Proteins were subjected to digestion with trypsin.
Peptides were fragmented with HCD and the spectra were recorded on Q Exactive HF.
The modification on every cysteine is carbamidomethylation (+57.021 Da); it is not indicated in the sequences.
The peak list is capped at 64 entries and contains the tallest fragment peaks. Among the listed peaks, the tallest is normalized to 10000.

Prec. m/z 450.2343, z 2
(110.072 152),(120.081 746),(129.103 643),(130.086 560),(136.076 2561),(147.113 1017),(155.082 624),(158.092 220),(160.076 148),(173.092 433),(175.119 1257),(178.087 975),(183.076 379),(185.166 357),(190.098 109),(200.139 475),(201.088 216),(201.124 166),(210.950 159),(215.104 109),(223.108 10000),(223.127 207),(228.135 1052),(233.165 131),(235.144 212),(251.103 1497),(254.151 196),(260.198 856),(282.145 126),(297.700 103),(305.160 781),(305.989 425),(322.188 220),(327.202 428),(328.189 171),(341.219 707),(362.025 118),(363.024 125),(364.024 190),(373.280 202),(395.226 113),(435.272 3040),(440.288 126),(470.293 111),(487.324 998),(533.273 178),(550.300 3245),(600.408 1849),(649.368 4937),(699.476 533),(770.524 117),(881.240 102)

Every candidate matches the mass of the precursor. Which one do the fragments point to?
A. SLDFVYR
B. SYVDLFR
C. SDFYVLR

B, i.e. SYVDLFR. b and y ions with a match: 2 for A, 6 for B and 1 for C.

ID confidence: 0.99
Assignments: 120.081 is Imm-F, 136.076 is Imm-Y, 158.092 is y1-NH3, 175.119 is y1, 215.104 is internal VD, 223.108 is a2, 251.103 is b2, 305.160 is y2-NH3, 322.188 is y2, 328.189 is internal VDL, 435.272 is y3, 533.273 is y4-NH3, 550.300 is y4, 649.368 is y5
Likely interfering peptide: EAVLNILK, charge 2, m/z 450.28; its peaks: 147.113 is y1, 201.088 is b2, 260.198 is y2, 373.280 is y3, 487.324 is y4, 600.408 is y5, 699.476 is y6